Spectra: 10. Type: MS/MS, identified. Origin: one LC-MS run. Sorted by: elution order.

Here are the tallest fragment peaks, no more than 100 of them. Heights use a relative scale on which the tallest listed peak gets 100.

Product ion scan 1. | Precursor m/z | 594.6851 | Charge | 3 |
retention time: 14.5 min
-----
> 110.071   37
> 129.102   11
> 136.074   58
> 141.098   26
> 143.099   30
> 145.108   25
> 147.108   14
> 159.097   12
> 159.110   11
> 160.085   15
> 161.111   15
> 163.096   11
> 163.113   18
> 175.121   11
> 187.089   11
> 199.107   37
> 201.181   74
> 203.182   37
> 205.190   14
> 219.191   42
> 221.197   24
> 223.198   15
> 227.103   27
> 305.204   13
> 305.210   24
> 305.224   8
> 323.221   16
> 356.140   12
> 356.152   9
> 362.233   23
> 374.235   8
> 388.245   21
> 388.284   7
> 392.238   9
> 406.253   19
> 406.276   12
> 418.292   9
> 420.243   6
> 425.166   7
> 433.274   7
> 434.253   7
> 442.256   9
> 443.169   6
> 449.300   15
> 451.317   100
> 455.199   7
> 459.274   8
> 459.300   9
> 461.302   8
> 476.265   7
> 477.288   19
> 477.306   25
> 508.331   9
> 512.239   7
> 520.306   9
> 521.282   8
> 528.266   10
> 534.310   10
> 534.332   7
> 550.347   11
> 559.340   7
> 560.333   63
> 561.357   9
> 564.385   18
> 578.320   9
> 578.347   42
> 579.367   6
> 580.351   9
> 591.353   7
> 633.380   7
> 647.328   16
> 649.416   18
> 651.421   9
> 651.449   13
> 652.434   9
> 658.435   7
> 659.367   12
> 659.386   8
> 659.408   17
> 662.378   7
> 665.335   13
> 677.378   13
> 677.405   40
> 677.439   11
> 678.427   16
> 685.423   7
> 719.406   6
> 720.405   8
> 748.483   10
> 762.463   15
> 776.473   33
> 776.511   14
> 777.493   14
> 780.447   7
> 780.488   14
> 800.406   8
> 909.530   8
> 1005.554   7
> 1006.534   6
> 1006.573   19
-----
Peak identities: 451.32 is y1 +K(itraq8), 780.49 is y4 +ESL, 909.53 is y5 +E, 1006.57 is y6 +P, 406.25 is b1 +(itraq8)-T, 477.31 is b2 +A, 578.35 is b3 +T, 677.41 is b4 +V, 776.47 is b5 +V, 762.46 is y4-H2O, 560.33 is b3-H2O, 659.41 is b4-H2O, 449.30 is a2, 550.35 is a3, 649.42 is a4, 748.48 is a5
Suggested sequence: (itraq8)-TATVVPEESLK(itraq8)
Certainty: 99%
Precursor error: -3.4 ppm | Bond coverage: 8 of 10

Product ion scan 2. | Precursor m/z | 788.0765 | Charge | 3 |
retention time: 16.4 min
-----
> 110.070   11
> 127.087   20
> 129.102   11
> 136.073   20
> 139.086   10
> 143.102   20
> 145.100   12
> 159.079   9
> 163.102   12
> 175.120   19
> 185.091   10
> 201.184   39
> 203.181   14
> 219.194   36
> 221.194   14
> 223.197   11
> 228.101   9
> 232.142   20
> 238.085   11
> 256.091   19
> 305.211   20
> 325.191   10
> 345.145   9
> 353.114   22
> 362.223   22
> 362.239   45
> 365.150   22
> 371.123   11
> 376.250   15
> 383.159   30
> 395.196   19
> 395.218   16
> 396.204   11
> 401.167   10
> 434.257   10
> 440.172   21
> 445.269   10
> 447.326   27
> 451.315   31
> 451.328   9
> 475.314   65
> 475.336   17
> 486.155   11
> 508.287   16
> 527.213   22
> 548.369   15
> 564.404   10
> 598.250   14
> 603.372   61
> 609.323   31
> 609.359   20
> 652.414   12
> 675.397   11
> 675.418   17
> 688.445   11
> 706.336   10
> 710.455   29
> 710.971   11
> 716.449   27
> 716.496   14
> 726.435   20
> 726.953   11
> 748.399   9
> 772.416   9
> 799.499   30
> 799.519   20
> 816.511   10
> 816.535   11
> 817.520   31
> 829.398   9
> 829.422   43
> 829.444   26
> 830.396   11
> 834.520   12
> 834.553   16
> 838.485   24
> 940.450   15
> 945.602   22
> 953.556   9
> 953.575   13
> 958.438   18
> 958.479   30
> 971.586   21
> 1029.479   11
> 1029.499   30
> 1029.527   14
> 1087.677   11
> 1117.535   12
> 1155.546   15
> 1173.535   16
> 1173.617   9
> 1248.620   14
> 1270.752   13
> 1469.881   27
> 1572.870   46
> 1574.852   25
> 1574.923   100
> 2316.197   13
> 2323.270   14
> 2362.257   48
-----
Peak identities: 451.32 is y1 +K(itraq8), 675.42 is y3 +HS, 838.49 is y4 +Y, 434.26 is b1 +(itraq8)-E, 748.40 is b4 +NLS, 1248.62 is b9, 110.07 is immonium H, 136.07 is immonium Y
Suggested sequence: (itraq8)-ENLSGEGEQYIYHSK(itraq8)
Certainty: 90%
Precursor error: +0.6 ppm | Bond coverage: 6 of 14

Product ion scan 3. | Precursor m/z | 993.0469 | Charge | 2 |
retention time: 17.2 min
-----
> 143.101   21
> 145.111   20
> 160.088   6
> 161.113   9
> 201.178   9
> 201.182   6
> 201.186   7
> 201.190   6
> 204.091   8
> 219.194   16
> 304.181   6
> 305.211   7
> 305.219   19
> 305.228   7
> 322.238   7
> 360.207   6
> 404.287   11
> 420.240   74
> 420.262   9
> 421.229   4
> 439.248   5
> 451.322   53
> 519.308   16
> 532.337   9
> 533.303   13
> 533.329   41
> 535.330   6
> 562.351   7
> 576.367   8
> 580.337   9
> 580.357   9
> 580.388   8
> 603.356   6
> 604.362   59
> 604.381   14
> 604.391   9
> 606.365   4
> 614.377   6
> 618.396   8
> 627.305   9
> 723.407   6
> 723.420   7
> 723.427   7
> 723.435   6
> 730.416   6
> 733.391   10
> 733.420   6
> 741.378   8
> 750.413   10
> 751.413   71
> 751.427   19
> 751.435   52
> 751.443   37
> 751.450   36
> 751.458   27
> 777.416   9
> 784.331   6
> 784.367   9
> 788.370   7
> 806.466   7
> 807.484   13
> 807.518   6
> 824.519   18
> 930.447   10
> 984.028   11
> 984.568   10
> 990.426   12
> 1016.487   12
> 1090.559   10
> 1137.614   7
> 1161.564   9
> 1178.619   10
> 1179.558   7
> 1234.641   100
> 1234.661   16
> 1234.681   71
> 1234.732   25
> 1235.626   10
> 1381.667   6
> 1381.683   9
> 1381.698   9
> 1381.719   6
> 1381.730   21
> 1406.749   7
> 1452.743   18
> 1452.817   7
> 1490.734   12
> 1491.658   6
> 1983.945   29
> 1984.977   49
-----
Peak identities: 451.32 is y1 +K(itraq8), 580.36 is y2 +E, 807.48 is y4 +QV, 1137.61 is y8, 1234.66 is y9 +P, 1381.73 is y10 +F, 1452.74 is y11 +A, 420.24 is b1 +(itraq8)-D, 533.33 is b2 +L, 604.36 is b3 +A, 751.43 is b4 +F, 1178.62 is b9, 562.35 is y2-H2O, 733.42 is b4-H2O, 576.37 is a3, 723.44 is a4, 984.03 is precursor-H2O^2, 305.21 is whole tag
Suggested sequence: (itraq8)-DLAFPGSGEQVEK(itraq8)
Certainty: 99%
Precursor error: +3.3 ppm | Bond coverage: 8 of 12

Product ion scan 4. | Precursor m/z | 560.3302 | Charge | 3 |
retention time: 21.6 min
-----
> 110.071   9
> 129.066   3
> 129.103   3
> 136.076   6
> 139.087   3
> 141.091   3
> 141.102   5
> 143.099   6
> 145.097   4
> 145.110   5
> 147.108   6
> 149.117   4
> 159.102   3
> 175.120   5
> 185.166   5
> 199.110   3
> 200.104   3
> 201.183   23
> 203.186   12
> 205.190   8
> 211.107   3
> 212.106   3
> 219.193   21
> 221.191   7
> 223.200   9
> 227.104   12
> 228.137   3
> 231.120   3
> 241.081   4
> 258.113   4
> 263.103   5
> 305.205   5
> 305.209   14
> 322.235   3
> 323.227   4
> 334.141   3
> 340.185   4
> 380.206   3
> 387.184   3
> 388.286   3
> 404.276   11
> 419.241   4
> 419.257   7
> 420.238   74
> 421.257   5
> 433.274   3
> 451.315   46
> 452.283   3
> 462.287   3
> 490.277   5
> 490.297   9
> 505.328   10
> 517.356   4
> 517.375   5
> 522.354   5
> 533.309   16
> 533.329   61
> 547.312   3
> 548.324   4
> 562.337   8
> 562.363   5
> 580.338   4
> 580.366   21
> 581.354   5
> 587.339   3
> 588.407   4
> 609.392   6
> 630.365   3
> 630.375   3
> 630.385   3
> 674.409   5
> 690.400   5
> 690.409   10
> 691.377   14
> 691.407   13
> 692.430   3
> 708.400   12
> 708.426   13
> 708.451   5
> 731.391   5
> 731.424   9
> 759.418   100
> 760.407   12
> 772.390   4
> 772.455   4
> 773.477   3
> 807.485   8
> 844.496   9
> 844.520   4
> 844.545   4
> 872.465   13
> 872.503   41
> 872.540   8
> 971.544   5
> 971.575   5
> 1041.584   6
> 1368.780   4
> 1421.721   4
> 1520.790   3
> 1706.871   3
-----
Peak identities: 451.32 is y1 +K(itraq8), 580.37 is y2 +E, 708.43 is y3 +Q, 807.49 is y4 +V, 420.24 is b1 +(itraq8)-D, 533.33 is b2 +L, 630.38 is b3 +P, 759.42 is b4 +E, 872.50 is b5 +L, 971.58 is b6 +V, 690.41 is y3-H2O, 452.28 is y5-NH3^2, 505.33 is a2, 731.42 is a4, 199.11 is int PE-CO, 227.10 is int PE, 340.19 is int LPE
Suggested sequence: (itraq8)-DLPELVQEK(itraq8)
Certainty: 99%
Precursor error: -4.5 ppm | Bond coverage: 8 of 8

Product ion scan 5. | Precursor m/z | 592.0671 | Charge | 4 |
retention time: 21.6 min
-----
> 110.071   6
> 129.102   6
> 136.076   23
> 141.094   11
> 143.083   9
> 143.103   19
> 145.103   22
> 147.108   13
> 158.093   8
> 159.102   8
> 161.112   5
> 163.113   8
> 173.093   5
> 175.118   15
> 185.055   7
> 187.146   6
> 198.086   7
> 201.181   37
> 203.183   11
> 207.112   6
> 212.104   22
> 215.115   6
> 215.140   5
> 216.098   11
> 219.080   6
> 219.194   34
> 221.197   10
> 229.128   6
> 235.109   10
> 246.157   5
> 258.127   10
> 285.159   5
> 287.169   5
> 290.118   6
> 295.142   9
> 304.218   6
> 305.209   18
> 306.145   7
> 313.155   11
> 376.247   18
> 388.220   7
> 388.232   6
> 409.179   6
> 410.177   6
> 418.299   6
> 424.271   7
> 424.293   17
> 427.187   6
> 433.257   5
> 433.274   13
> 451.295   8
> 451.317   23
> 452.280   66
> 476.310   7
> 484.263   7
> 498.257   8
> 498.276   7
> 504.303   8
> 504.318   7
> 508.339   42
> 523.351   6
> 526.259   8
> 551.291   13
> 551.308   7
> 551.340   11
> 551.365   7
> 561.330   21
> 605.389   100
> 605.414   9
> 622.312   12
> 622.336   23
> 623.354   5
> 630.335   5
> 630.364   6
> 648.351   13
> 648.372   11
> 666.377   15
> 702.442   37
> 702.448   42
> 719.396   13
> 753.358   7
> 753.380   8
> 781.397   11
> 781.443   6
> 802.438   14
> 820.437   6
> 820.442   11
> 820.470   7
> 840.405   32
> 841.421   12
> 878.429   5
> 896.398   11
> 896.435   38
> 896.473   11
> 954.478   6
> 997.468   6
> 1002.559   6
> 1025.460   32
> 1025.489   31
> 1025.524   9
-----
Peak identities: 451.32 is y1 +K(itraq8), 508.34 is y2 +G, 605.39 is y3 +P, 702.45 is y4 +P, 452.28 is b1 +(itraq8)-F, 551.34 is b2 +V, 666.38 is b3 +D, 781.40 is b4 +D, 896.44 is b5 +D, 1025.46 is b6 +E, 246.16 is y2-NH3^2, 648.37 is b3-H2O, 878.43 is b5-H2O, 424.29 is a1, 523.35 is a2, 198.09 is int TGG-H2O, 216.10 is int TGG, 526.26 is int PNTGGV
Suggested sequence: (itraq8)-FVDDDEPNTGGVIPPGK(itraq8)
Certainty: 99%
Precursor error: -1.3 ppm | Bond coverage: 10 of 16
Apparently also in the isolation window: (itraq8)-AGAGSATLSMAYAAAR, charge 3, m/z 591.65; its peaks: 175.12 is y1, 388.23 is y4, 504.30 is b3, 551.29 is y5, 561.33 is b4, 719.40 is b6, 820.44 is b7, 840.41 is y8

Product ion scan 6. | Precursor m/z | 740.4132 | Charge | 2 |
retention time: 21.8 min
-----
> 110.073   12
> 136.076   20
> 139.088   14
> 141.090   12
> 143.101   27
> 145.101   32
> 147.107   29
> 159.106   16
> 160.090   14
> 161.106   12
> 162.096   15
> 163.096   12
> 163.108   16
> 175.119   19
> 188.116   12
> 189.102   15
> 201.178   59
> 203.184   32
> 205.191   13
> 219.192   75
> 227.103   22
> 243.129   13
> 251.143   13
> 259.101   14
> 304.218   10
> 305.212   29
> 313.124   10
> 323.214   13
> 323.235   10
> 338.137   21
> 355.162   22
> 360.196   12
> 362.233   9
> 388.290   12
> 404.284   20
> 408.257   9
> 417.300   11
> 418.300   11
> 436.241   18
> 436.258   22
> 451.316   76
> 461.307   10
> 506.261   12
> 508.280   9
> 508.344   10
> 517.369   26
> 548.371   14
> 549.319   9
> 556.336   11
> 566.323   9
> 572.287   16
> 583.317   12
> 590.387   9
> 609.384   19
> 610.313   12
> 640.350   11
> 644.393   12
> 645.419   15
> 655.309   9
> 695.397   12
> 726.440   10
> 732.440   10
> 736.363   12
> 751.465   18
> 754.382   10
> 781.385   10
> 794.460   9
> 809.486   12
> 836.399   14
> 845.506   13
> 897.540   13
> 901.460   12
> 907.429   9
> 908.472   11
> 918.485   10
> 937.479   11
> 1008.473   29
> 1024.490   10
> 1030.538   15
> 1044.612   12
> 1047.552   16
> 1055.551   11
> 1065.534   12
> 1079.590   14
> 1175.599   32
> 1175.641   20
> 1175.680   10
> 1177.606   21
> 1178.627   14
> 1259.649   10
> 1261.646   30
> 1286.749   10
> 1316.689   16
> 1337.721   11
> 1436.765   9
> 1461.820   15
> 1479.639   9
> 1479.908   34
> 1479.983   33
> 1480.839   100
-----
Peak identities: 451.32 is y1 +K(itraq8), 726.44 is y3 +FQ, 436.26 is b1 +(itraq8)-M, 583.32 is b2 +F, 640.35 is b3 +G, 754.38 is b4 +N, 901.46 is b5 +F, 736.36 is b4-H2O, 408.26 is a1, 305.21 is whole tag
Suggested sequence: (itraq8)-MFGNFQK(itraq8)
Certainty: 90%
Precursor error: -3.2 ppm | Bond coverage: 6 of 6

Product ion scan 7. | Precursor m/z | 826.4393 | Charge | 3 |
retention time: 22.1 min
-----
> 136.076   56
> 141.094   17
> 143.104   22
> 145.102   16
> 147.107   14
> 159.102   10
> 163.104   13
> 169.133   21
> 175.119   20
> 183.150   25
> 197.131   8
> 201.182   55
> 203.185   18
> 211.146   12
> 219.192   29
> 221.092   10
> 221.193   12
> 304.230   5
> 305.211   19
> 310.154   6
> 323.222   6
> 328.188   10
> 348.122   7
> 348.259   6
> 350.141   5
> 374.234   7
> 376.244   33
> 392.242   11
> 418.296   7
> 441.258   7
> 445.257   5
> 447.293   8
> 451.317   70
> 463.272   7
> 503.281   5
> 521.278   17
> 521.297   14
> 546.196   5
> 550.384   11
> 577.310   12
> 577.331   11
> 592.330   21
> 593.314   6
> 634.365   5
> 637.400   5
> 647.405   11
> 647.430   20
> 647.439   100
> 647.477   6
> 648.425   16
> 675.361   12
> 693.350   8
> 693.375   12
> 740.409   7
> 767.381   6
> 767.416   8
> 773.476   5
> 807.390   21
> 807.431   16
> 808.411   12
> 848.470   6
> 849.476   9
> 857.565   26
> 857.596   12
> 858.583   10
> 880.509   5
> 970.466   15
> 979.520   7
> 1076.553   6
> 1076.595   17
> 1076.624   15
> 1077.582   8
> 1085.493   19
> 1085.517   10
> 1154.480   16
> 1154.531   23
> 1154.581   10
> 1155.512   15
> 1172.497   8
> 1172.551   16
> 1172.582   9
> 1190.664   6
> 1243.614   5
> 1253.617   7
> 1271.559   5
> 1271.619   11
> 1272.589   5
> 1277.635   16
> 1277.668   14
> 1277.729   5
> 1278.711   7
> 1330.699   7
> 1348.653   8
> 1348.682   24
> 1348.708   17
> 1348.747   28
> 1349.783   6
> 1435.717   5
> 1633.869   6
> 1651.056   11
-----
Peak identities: 451.32 is y1 +K(itraq8), 550.38 is y2 +V, 647.44 is y3 +P, 857.57 is y5 +PI, 392.24 is b1 +(itraq8)-S, 521.28 is b2 +E, 592.33 is b3 +A, 693.38 is b4 +T, 970.47 is b6 +NY, 1085.52 is b7 +D, 1172.55 is b8 +S, 1271.62 is b9 +V, 503.28 is b2-H2O, 675.36 is b4-H2O, 1154.53 is b8-H2O, 1155.51 is b8-NH3, 1253.62 is b9-H2O, 1243.61 is a9, 136.08 is immonium Y, 305.21 is whole tag
Suggested sequence: (itraq8)-SEATNYDSVYGEPIPVK(itraq8)
Certainty: 99%
Precursor error: +0.6 ppm | Bond coverage: 12 of 16

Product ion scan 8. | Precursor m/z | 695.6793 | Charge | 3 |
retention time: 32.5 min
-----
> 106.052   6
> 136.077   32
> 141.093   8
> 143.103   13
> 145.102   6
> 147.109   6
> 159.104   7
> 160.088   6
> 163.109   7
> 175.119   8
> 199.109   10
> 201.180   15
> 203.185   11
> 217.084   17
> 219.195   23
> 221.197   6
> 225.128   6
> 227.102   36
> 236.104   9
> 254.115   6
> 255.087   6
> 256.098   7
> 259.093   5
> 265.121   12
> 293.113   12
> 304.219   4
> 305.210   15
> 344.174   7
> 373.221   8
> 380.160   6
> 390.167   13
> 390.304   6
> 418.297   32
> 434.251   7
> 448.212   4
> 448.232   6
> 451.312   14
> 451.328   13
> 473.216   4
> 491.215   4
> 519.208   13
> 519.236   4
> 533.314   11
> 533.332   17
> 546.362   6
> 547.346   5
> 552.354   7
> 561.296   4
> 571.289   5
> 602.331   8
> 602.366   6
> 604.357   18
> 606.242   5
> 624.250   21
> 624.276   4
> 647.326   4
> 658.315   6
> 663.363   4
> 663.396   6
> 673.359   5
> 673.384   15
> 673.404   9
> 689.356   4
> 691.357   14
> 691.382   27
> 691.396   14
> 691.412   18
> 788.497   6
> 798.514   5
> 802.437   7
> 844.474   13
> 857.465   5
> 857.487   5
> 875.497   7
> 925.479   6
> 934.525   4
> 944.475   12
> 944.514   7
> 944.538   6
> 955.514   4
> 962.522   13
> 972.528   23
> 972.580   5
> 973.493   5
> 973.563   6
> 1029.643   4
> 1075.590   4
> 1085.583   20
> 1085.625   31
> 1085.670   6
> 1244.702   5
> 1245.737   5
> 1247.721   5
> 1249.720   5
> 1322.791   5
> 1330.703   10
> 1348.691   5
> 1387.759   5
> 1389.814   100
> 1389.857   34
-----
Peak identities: 106.05 is y1 +S, 624.25 is y5, 418.30 is b1 +(itraq8)-L, 533.33 is b2 +D, 604.36 is b3 +A, 691.40 is b4 +S, 962.52 is b7 +PSS, 1075.59 is b8 +L, 1348.69 is b11 +GES, 217.08 is y2-H2O, 606.24 is y5-H2O, 673.38 is b4-H2O, 857.47 is b6-H2O, 944.51 is b7-H2O, 1330.70 is b11-H2O, 390.30 is a1, 663.40 is a4, 390.17 is int PEY, 519.21 is int PEYE, 136.08 is immonium Y
Suggested sequence: (itraq8)-LDASPSSLGESIPEYES
Certainty: 99%
Precursor error: +2.7 ppm | Bond coverage: 9 of 16

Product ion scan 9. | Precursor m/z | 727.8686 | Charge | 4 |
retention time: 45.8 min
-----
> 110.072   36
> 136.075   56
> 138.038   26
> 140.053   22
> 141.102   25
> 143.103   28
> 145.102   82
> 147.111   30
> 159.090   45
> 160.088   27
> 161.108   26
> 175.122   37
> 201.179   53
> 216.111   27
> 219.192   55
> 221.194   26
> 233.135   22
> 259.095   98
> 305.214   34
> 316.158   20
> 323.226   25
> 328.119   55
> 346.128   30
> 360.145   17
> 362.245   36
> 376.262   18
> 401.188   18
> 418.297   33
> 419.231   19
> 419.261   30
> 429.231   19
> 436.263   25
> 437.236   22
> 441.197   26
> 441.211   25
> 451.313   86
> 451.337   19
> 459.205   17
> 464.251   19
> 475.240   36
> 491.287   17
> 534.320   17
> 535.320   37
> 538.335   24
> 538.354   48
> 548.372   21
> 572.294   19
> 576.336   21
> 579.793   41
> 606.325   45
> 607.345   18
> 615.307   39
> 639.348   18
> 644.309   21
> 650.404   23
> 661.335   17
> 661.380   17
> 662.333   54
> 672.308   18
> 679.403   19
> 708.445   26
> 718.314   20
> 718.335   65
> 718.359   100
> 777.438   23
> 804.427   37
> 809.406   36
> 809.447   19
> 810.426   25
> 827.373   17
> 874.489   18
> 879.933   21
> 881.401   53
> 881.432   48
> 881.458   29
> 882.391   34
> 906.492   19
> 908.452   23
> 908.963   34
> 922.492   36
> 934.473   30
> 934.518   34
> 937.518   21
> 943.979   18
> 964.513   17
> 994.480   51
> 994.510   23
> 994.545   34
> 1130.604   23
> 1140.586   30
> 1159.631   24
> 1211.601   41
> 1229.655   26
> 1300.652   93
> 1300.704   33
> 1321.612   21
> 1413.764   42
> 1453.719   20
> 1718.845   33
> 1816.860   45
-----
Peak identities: 175.12 is y1 +R, 475.24 is y4 +GWG, 718.34 is y6 +GW, 881.40 is y7 +Y, 441.21 is y7^2, 994.48 is y8 +L, 535.32 is b2 +(itraq8)-MV, 579.79 is b9^2, 615.31 is b10^2 +A, 1300.65 is b11 +A, 1413.76 is b12 +I, 879.93 is b15^2 +TED, 908.45 is b16^2 +G, 401.19 is y3-NH3, 1140.59 is b9-H2O, 1211.60 is b10-H2O, 459.21 is int ITED, 110.07 is immonium H, 136.08 is immonium Y, 159.09 is immonium W, 305.21 is whole tag
Suggested sequence: (itraq8)-MVAAGAEHSAAITEDGVLYGWGWGR
Certainty: 99%
Precursor error: +5.9 ppm | Bond coverage: 12 of 24

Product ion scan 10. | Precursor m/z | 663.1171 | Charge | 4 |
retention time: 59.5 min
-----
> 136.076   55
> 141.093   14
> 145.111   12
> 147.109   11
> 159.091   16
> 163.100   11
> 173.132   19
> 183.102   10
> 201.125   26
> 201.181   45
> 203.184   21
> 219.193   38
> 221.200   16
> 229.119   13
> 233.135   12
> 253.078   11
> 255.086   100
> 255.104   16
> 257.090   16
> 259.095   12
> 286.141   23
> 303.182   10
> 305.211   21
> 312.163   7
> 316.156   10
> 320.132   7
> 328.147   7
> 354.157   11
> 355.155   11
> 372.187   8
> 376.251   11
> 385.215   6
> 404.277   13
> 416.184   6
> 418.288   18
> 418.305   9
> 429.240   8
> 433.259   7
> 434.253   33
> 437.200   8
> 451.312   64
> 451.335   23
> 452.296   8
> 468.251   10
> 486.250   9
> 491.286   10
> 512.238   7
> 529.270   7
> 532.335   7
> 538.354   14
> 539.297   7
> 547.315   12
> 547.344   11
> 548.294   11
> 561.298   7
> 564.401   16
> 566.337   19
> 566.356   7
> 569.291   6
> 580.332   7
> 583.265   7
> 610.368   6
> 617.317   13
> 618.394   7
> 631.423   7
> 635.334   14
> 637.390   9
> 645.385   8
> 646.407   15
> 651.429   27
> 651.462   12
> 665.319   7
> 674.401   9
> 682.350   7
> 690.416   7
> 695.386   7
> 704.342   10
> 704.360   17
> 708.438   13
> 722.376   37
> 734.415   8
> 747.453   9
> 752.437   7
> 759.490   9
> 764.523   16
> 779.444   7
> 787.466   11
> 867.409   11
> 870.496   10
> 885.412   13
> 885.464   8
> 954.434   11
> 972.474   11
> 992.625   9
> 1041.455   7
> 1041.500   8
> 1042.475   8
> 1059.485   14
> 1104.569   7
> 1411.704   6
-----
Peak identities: 451.31 is y1 +K(itraq8), 564.40 is y2 +L, 651.43 is y3 +S, 764.52 is y4 +L, 992.63 is y6 +DI, 547.34 is y7^2 +T, 434.25 is b1 +(itraq8)-E, 491.29 is b2 +G, 548.29 is b3 +G, 635.33 is b4 +S, 722.38 is b5 +S, 885.41 is b6 +Y, 972.47 is b7 +S, 1059.49 is b8 +S, 787.47 is y12-NH3^2, 617.32 is b4-H2O, 704.36 is b5-H2O, 867.41 is b6-H2O, 954.43 is b7-H2O, 1041.50 is b8-H2O, 286.14 is int LDG, 136.08 is immonium Y, 305.21 is whole tag
Suggested sequence: (itraq8)-EGGSSYSSLDGLVTDILSLK(itraq8)
Certainty: 99%
Precursor error: +0.9 ppm | Bond coverage: 14 of 19

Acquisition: The origin of the sample is Arachis hypogaea. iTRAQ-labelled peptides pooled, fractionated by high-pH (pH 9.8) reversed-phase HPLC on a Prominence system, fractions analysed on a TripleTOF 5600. Conditions of this sample: run type: fraction series; material: shell; extract: high-pH reversed-phase peptide fraction; itraq channels: mixed treatment conditions. Protease used: trypsin. Run on TripleTOF 5600.